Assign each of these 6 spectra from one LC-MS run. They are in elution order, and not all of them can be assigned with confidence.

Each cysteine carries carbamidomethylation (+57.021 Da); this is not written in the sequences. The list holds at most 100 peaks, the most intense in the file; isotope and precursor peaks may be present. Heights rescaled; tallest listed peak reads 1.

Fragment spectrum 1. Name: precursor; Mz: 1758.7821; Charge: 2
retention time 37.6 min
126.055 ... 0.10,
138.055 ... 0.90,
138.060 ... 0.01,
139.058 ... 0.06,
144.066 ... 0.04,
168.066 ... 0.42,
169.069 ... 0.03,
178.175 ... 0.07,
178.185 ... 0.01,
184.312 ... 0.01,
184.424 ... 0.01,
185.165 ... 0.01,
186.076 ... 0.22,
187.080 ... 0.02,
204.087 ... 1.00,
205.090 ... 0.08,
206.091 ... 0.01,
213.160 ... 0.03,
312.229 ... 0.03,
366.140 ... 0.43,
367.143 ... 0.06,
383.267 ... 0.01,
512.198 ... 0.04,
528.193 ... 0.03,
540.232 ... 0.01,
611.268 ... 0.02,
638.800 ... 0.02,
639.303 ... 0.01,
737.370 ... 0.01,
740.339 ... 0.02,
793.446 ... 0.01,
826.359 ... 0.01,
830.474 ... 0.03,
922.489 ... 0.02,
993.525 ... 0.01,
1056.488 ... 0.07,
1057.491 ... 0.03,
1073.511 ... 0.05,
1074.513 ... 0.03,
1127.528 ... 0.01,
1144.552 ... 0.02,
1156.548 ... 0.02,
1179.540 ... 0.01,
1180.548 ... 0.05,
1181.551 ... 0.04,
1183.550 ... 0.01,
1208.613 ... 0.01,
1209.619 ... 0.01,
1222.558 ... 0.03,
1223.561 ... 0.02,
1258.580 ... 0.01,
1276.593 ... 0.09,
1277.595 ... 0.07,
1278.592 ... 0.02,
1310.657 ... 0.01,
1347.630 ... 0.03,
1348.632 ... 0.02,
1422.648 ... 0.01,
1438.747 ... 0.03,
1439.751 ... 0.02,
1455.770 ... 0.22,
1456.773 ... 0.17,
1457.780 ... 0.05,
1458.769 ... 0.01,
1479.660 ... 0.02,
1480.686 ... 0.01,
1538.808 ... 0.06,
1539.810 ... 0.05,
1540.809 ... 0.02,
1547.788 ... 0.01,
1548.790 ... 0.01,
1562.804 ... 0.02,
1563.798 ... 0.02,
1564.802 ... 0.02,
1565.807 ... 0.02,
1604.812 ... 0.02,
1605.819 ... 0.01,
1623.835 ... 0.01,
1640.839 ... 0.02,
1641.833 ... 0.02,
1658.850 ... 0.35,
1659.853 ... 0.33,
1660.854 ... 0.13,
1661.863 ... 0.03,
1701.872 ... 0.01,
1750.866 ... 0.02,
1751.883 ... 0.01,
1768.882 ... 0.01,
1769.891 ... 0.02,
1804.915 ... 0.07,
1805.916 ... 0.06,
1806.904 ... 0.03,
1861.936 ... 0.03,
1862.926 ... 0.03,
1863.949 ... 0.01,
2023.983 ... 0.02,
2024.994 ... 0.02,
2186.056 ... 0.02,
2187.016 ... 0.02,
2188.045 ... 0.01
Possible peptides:
* VLVAPPSEEANTTK, glycosylated (about 2061 Da of glycan, composition uncertain), fairly confident, 90%
Annotation: 1073.511 [y10] | 1144.552 [y11] | 213.160 [b2] | 312.229 [b3] | 383.267 [b4] | 793.446 [b8] | 922.489 [b9] | 993.525 [b10] | 1208.613 [b12] | 1056.488 [y10-NH3] | 1127.528 [y11-NH3] | 185.165 [a2] | 138.055 [ox HexNAc fragment] | 144.066 [ox HexNAc fragment] | 168.066 [ox HexNAc-2H2O] | 186.076 [ox HexNAc-H2O] | 204.087 [ox HexNAc] | 366.140 [ox HexHexNAc] | 512.198 [ox HexHexNAcFuc] | 528.193 [ox Hex2HexNAc] | 1455.770 [Y0] | 1658.850 [Y1] | 1804.915 [Y1+Fuc] | 1861.936 [Y2] | 2023.983 [Y3] | 2186.056 [Y4] | 540.232 [int. PPSEE] | 611.268 [int. PPSEEA] | 139.058 [ox HexNAc fragment isotope] | 169.069 [ox HexNAc-2H2O isotope] | 187.080 [ox HexNAc-H2O isotope] | 205.090 [ox HexNAc isotope] | 206.091 [ox HexNAc 2nd isotope] | 367.143 [ox HexHexNAc isotope] | 1057.491 [y10-NH3 isotope] | 1074.513 [y10 isotope] | 1209.619 [b12 isotope] | 1456.773 [Y0 isotope] | 1457.780 [Y0 2nd isotope] | 1659.853 [Y1 isotope] | 1660.854 [Y1 2nd isotope] | 1661.863 [Y1 3rd isotope] | 1805.916 [Y1+Fuc isotope] | 1806.904 [Y1+Fuc 2nd isotope] | 1862.926 [Y2 isotope] | 2024.994 [Y3 isotope]

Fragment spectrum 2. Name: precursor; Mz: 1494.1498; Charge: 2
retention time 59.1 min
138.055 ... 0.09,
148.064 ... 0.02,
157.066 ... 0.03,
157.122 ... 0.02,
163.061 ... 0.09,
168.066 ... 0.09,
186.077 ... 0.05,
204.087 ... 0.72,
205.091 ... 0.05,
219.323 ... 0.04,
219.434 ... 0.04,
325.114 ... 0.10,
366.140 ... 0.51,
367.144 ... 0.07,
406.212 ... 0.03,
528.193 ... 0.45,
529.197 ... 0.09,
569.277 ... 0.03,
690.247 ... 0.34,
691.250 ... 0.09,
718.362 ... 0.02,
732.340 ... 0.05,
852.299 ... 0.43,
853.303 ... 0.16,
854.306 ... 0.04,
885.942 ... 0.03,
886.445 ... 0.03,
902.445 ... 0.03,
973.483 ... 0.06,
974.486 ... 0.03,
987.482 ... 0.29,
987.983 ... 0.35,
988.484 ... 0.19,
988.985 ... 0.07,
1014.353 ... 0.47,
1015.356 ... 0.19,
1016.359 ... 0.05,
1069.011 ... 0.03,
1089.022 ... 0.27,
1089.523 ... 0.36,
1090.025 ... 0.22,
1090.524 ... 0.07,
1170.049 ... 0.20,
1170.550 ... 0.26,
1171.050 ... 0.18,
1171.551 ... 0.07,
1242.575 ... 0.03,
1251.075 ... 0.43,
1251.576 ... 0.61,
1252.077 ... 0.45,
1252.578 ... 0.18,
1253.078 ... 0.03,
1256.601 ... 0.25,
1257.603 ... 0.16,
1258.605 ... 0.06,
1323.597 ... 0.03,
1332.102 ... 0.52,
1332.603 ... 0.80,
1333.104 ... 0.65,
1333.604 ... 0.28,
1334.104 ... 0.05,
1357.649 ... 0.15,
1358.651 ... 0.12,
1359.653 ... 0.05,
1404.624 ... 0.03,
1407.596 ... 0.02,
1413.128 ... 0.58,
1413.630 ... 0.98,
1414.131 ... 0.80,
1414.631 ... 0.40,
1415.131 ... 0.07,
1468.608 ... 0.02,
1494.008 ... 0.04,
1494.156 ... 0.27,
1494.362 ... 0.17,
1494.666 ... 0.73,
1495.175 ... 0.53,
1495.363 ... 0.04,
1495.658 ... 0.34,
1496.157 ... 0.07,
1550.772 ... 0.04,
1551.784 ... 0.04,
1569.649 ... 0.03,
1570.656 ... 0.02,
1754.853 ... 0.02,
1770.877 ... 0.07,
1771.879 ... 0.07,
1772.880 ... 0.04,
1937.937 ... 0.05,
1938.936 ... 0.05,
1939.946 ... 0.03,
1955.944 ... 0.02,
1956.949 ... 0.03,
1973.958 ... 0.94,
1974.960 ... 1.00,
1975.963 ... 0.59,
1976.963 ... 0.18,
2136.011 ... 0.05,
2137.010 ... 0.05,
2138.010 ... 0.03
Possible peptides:
* ISN(+1216.42)VTPADAGIYYCVK, fairly confident, 90%
Error: -1.2 ppm
Cleavages seen: 7 of 15
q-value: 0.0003
From protein: Tyrosine-protein phosphatase non-receptor type substrate 1 (Sirpa, P97797)
Residues whose order the peaks leave open: I1-V4, P6-D8, G10-I11, C14-K16
Annotation: 406.212 [y3] | 569.277 [y4] | 732.340 [y5] | 902.445 [y7] | 973.483 [y8] | 1256.601 [y11] | 1357.649 [y12] | 138.055 [ox HexNAc fragment] | 168.066 [ox HexNAc-2H2O] | 186.077 [ox HexNAc-H2O] | 204.087 [ox HexNAc] | 366.140 [ox HexHexNAc] | 528.193 [ox Hex2HexNAc] | 885.942 [Y0++] | 987.482 [Y1++] | 1089.022 [Y2++] | 1170.049 [Y3++] | 1251.075 [Y4++] | 1332.102 [Y5++] | 1770.877 [Y0] | 1973.958 [Y1] | 1494.156 [p++] | 205.091 [ox HexNAc isotope] | 367.144 [ox HexHexNAc isotope] | 529.197 [ox Hex2HexNAc isotope] | 886.445 [Y0++ isotope] | 974.486 [y8 isotope] | 987.983 [Y1++ isotope] | 988.484 [Y1++ 2nd isotope] | 988.985 [Y1++ 3rd isotope] | 1089.523 [Y2++ isotope] | 1090.025 [Y2++ 2nd isotope] | 1090.524 [Y2++ 3rd isotope] | 1170.550 [Y3++ isotope] | 1171.050 [Y3++ 2nd isotope] | 1171.551 [Y3++ 3rd isotope] | 1251.576 [Y4++ isotope] | 1252.077 [Y4++ 2nd isotope] | 1252.578 [Y4++ 3rd isotope] | 1257.603 [y11 isotope] | 1258.605 [y11 2nd isotope] | 1332.603 [Y5++ isotope] | 1333.104 [Y5++ 2nd isotope] | 1333.604 [Y5++ 3rd isotope] | 1358.651 [y12 isotope] | 1359.653 [y12 2nd isotope] | 1494.666 [p++ isotope] | 1495.175 [p++ 2nd isotope] | 1771.879 [Y0 isotope] | 1772.880 [Y0 2nd isotope] | 1974.960 [Y1 isotope] | 1975.963 [Y1 2nd isotope] | 1976.963 [Y1 3rd isotope]

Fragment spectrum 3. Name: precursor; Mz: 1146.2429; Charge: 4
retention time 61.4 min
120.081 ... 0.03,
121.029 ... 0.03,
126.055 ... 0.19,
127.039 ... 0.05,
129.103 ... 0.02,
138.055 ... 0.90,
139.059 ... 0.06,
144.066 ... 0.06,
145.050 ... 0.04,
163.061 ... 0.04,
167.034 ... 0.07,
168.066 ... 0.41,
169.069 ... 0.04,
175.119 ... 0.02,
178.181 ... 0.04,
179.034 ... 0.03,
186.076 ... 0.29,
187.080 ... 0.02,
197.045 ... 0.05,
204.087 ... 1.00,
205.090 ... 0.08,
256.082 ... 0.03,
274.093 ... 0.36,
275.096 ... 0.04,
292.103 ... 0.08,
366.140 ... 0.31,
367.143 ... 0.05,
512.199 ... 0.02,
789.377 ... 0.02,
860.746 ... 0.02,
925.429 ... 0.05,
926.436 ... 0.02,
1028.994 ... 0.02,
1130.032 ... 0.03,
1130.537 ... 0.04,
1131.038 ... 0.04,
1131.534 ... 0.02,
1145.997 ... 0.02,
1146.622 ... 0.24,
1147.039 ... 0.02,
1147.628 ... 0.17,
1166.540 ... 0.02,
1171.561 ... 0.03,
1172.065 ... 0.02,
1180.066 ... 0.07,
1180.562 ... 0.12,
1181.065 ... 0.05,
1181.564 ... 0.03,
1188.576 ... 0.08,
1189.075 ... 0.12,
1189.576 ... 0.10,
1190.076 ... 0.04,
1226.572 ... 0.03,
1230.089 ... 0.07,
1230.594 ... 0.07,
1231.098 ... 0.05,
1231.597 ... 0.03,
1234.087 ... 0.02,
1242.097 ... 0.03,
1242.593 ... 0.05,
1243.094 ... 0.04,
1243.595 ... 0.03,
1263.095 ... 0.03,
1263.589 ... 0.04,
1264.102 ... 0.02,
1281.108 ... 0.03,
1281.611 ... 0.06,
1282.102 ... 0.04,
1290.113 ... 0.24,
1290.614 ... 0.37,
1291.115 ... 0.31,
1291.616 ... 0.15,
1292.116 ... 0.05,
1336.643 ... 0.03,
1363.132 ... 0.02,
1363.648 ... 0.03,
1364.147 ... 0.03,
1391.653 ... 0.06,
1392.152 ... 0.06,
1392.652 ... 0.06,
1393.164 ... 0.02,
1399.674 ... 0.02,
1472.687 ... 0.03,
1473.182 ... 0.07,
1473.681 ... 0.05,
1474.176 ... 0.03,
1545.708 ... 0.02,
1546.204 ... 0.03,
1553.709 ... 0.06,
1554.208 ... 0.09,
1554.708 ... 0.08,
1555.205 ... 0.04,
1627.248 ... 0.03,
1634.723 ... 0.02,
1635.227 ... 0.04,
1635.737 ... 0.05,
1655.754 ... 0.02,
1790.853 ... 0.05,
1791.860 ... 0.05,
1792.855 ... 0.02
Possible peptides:
* HNFRPGTDFVVEYIDSNHTK, glycosylated (about 2206 Da of glycan, composition uncertain), fairly confident, 90%
Annotation: 925.429 [b8] | 1171.561 [b10] | 1399.674 [b12] | 1790.853 [b15] | 129.103 [y1-H2O] | 1545.708 [b13-NH3] | 138.055 [ox HexNAc fragment] | 144.066 [ox HexNAc fragment] | 168.066 [ox HexNAc-2H2O] | 186.076 [ox HexNAc-H2O] | 204.087 [ox HexNAc] | 274.093 [ox NeuAc-H2O] | 292.103 [ox NeuAc] | 366.140 [ox HexHexNAc] | 512.199 [ox HexHexNAcFuc] | 1290.113 [Y1++] | 1363.132 [Y1+Fuc++] | 1391.653 [Y2++] | 1472.687 [Y3++] | 1553.709 [Y4++] | 1634.723 [Y5++] | 120.081 [imm F] | 139.059 [ox HexNAc fragment isotope] | 169.069 [ox HexNAc-2H2O isotope] | 187.080 [ox HexNAc-H2O isotope] | 205.090 [ox HexNAc isotope] | 275.096 [ox NeuAc-H2O isotope] | 367.143 [ox HexHexNAc isotope] | 926.436 [b8 isotope] | 1290.614 [Y1++ isotope] | 1291.115 [Y1++ 2nd isotope] | 1291.616 [Y1++ 3rd isotope] | 1392.152 [Y2++ isotope] | 1392.652 [Y2++ 2nd isotope] | 1393.164 [Y2++ 3rd isotope] | 1473.182 [Y3++ isotope] | 1473.681 [Y3++ 2nd isotope] | 1474.176 [Y3++ 3rd isotope] | 1554.208 [Y4++ isotope] | 1554.708 [Y4++ 2nd isotope] | 1555.205 [Y4++ 3rd isotope] | 1635.227 [Y5++ isotope] | 1635.737 [Y5++ 2nd isotope] | 1791.860 [b15 isotope] | 1792.855 [b15 2nd isotope]

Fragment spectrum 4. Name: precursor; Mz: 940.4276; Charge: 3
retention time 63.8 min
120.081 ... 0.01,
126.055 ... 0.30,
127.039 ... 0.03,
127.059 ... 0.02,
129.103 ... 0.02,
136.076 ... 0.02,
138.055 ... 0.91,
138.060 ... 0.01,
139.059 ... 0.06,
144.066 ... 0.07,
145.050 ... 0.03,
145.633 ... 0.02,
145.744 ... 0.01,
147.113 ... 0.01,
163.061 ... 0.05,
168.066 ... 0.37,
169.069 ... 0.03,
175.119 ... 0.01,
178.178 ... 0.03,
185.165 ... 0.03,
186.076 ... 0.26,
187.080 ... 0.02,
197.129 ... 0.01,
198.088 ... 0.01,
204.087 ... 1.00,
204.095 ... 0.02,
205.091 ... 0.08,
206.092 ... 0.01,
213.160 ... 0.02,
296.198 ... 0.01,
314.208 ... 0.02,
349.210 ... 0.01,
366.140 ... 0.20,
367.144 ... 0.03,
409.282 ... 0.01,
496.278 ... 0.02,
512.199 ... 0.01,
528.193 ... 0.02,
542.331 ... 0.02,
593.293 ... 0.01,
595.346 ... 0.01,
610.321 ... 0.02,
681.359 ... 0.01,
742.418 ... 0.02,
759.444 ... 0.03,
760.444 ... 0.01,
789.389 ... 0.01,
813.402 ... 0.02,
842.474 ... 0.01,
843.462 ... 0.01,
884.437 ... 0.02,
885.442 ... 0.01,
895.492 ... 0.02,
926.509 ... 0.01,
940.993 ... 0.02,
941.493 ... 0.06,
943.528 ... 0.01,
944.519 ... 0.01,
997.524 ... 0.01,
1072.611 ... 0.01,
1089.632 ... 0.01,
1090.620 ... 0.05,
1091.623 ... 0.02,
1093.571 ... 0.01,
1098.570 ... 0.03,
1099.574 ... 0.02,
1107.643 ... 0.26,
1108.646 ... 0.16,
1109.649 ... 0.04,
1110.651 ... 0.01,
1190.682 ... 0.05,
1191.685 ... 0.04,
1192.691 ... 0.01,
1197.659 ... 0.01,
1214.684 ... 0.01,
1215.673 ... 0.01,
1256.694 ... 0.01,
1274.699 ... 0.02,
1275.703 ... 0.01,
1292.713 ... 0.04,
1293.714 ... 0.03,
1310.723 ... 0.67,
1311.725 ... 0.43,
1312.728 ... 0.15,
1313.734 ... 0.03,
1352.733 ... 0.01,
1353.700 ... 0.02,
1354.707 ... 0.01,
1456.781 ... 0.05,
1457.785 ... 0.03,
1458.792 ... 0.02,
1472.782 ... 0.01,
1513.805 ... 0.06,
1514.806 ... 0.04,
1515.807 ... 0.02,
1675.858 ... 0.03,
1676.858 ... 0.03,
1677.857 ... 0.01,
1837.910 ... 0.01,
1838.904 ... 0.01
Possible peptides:
* VLTLANFTTK with an N-glycan of about 1712 Da, composition not settled, fairly confident, 90%
Annotation: 147.113 [y1] | 496.278 [y4] | 610.321 [y5] | 681.359 [y6] | 895.492 [y8] | 213.160 [b2] | 314.208 [b3] | 759.444 [b7] | 129.103 [y1-H2O] | 593.293 [y5-NH3] | 296.198 [b3-H2O] | 742.418 [b7-NH3] | 842.474 [b8-H2O] | 843.462 [b8-NH3] | 185.165 [a2] | 138.055 [ox HexNAc fragment] | 144.066 [ox HexNAc fragment] | 168.066 [ox HexNAc-2H2O] | 186.076 [ox HexNAc-H2O] | 204.087 [ox HexNAc] | 366.140 [ox HexHexNAc] | 528.193 [ox Hex2HexNAc] | 1107.643 [Y0] | 1310.723 [Y1] | 1456.781 [Y1+Fuc] | 1513.805 [Y2] | 1675.858 [Y3] | 1837.910 [Y4] | 120.081 [imm F] | 139.059 [ox HexNAc fragment isotope] | 169.069 [ox HexNAc-2H2O isotope] | 187.080 [ox HexNAc-H2O isotope] | 205.091 [ox HexNAc isotope] | 206.092 [ox HexNAc 2nd isotope] | 367.144 [ox HexHexNAc isotope] | 760.444 [b7 isotope] | 1108.646 [Y0 isotope] | 1109.649 [Y0 2nd isotope] | 1110.651 [Y0 3rd isotope] | 1311.725 [Y1 isotope] | 1312.728 [Y1 2nd isotope] | 1313.734 [Y1 3rd isotope] | 1457.785 [Y1+Fuc isotope] | 1458.792 [Y1+Fuc 2nd isotope] | 1514.806 [Y2 isotope] | 1515.807 [Y2 2nd isotope] | 1676.858 [Y3 isotope] | 1677.857 [Y3 2nd isotope] | 1838.904 [Y4 isotope]

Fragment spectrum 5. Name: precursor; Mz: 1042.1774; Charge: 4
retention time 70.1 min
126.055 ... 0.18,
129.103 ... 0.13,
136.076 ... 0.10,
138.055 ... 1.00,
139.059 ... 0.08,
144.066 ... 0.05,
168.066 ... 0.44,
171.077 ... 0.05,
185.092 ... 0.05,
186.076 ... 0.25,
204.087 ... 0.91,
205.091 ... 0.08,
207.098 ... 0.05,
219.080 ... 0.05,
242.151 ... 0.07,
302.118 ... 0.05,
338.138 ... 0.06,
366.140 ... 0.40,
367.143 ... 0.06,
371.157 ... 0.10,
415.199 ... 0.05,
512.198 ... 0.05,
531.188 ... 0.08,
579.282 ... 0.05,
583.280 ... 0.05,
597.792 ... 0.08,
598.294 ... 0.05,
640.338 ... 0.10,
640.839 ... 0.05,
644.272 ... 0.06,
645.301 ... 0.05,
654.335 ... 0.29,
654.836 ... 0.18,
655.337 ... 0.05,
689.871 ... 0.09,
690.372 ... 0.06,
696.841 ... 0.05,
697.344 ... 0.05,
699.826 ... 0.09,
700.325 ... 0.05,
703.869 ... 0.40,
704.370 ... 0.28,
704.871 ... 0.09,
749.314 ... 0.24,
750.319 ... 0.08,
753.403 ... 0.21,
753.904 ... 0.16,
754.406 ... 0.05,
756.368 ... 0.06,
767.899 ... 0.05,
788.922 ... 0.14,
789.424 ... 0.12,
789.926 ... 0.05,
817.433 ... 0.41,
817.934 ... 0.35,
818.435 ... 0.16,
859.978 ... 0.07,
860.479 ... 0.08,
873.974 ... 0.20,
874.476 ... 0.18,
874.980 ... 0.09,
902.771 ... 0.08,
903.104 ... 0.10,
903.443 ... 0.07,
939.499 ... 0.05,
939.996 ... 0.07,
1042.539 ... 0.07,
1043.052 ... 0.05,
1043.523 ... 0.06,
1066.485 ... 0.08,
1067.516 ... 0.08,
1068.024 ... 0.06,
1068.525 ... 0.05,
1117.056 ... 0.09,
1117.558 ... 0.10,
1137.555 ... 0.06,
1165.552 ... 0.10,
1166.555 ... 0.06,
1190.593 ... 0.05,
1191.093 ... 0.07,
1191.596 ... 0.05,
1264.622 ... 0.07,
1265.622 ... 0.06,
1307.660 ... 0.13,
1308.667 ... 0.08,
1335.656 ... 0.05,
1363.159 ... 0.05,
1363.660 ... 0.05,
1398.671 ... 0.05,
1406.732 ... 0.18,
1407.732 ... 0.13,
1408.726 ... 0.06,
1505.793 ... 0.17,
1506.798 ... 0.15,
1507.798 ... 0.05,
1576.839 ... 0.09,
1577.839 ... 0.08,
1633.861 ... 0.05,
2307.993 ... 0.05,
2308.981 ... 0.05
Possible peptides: unknown

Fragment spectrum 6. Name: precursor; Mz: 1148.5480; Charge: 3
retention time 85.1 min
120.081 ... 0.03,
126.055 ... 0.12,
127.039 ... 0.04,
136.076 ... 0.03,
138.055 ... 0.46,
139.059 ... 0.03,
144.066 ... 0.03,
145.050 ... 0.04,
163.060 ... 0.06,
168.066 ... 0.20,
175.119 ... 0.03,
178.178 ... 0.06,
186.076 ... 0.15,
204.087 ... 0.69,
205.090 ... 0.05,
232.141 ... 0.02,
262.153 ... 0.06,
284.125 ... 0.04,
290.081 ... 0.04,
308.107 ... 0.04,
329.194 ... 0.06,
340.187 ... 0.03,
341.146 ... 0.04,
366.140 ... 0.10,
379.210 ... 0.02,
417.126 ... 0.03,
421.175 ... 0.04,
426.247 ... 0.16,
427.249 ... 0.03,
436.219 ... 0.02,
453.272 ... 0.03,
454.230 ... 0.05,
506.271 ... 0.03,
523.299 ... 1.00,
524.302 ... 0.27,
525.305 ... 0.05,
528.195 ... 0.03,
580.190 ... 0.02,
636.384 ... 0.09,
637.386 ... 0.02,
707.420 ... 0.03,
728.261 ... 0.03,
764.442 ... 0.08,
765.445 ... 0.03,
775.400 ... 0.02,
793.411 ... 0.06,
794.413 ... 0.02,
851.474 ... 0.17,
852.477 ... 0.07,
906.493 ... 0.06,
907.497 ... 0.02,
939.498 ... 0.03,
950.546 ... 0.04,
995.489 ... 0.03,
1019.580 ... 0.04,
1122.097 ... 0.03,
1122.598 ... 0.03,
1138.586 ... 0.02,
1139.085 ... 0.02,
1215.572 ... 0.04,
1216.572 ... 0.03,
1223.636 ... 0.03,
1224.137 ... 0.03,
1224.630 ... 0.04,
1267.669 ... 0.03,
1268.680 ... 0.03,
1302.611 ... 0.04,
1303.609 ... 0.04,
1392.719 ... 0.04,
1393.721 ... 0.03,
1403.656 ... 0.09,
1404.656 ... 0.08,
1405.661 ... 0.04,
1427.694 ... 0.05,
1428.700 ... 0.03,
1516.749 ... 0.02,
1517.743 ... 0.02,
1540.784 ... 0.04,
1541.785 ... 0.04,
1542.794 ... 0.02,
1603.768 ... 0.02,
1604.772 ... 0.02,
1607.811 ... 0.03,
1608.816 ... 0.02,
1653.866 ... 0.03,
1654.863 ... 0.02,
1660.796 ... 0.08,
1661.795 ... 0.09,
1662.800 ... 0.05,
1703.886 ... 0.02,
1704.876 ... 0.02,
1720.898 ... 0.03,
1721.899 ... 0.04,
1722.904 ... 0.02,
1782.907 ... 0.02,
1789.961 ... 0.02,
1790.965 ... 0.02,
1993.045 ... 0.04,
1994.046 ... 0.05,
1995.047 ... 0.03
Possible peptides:
* IGPGEPLELLCNVSGALPPPGR, glycosylated (about 1200 Da of glycan, composition uncertain), fairly confident, 90%
Annotation: 175.119 [y1] | 232.141 [y2] | 329.194 [y3] | 426.247 [y4] | 523.299 [y5] | 262.153 [y5++] | 636.384 [y6] | 707.420 [y7] | 764.442 [y8] | 851.474 [y9] | 950.546 [y10] | 1789.961 [y17] | 454.230 [b5] | 793.411 [b8] | 906.493 [b9] | 1019.580 [b10] | 1392.719 [b13] | 1607.811 [b16] | 1720.898 [b17] | 506.271 [y5-NH3] | 436.219 [b5-H2O] | 775.400 [b8-H2O] | 138.055 [ox HexNAc fragment] | 144.066 [ox HexNAc fragment] | 168.066 [ox HexNAc-2H2O] | 186.076 [ox HexNAc-H2O] | 204.087 [ox HexNAc] | 366.140 [ox HexHexNAc] | 528.195 [ox Hex2HexNAc] | 1122.097 [Y0++] | 1223.636 [Y1++] | 284.125 [int. PGE] | 340.187 [int. EPL] | 341.146 [int. GPGE] | 453.272 [int. PLEL] | 139.059 [ox HexNAc fragment isotope] | 205.090 [ox HexNAc isotope] | 427.249 [y4 isotope] | 524.302 [y5 isotope] | 525.305 [y5 2nd isotope] | 637.386 [y6 isotope] | 765.445 [y8 isotope] | 794.413 [b8 isotope] | 852.477 [y9 isotope] | 907.497 [b9 isotope] | 1122.598 [Y0++ isotope] | 1224.137 [Y1++ isotope] | 1224.630 [Y1++ 2nd isotope] | 1393.721 [b13 isotope] | 1608.816 [b16 isotope] | 1721.899 [b17 isotope] | 1722.904 [b17 2nd isotope] | 1790.965 [y17 isotope]

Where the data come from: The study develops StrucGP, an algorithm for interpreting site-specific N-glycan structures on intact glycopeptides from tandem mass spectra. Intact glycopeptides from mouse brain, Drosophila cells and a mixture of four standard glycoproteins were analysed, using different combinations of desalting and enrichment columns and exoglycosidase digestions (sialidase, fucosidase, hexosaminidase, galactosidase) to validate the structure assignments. Proteolysis was carried out with trypsin. The peptide ions were fragmented by HCD; the mass spectrometer was Orbitrap Fusion Lumos.